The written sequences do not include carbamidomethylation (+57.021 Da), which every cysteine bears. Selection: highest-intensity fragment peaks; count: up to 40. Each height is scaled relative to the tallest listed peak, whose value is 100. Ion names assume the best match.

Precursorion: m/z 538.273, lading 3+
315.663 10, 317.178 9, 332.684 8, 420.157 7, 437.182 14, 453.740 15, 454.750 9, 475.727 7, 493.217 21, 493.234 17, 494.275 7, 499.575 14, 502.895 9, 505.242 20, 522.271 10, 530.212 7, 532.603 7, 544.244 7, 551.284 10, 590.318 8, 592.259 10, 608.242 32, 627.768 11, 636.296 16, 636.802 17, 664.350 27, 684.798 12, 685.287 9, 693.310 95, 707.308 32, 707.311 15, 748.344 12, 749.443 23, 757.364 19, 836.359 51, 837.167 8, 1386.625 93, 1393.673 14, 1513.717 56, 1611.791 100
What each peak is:
- b6++, 332.684
- b8++, 453.740
- y4, 493.217
- b9-H2O++, 494.275
- y13+++, 505.242
- y10-NH3++, 592.259
- y5, 608.242
- y11-NH3++, 627.768
- y11++, 636.296
- y11++ M+1, 636.802
- b6, 664.350
- y12-NH3++, 684.798
- y12++, 693.310
- y6, 707.311
- y13-H2O++, 748.344
- y13++, 757.364
- y7, 836.359
- y13, 1513.717
Possible peptides:
#1 VKNANHIEVDCSAR	fairly high, 90%
Cleavages seen: 8 of 13 | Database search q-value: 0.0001 | Neutral mass: 1611.797 Da | Order not fixed by the main ion series: A4-H6, C11-R14

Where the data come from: The sample was prepared from Flavobacterium johnsoniae. Sample details: medium: CYE medium. Digestion enzyme: trypsin. Measurements were performed with timsTOF Pro as the instrument.